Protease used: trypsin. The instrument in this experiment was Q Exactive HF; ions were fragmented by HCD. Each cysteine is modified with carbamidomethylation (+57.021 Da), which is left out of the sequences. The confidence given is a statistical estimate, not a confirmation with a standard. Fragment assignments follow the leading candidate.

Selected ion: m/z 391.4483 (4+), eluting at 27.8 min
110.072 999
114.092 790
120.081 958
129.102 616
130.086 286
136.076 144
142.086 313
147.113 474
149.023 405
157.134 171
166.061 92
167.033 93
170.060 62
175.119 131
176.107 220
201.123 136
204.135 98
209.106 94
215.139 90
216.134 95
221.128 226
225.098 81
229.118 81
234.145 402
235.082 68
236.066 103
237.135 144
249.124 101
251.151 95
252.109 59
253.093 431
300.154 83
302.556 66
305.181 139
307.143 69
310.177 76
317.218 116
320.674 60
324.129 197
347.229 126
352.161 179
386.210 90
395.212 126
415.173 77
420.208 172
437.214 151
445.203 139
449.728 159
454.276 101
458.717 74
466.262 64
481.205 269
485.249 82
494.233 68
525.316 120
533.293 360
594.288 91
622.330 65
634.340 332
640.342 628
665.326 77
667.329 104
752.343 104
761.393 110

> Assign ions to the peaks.
147.11 (y1 +K), 234.15 (y2 +S), 347.23 (y3 +L), 761.39 (y6 +NYH), 449.73 (y7 2+ +H), 300.15 (y7 3+), 485.25 (y8 2+ +A), 253.09 (b2 +DH), 352.16 (b3 +V), 481.21 (b4 +E), 594.29 (b5 +I), 665.33 (b6 +A), 458.72 (b8 2+ +HN), 129.10 (y1-H2O), 130.09 (y1-NH3), 216.13 (y2-H2O), 235.08 (b2-H2O), 225.10 (a2), 415.17 (internal-HNY), 110.07 (immonium H), 136.08 (immonium Y)

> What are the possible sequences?
DHVEIAHNYHLSK
Confidence: confident
Close rivals: n/a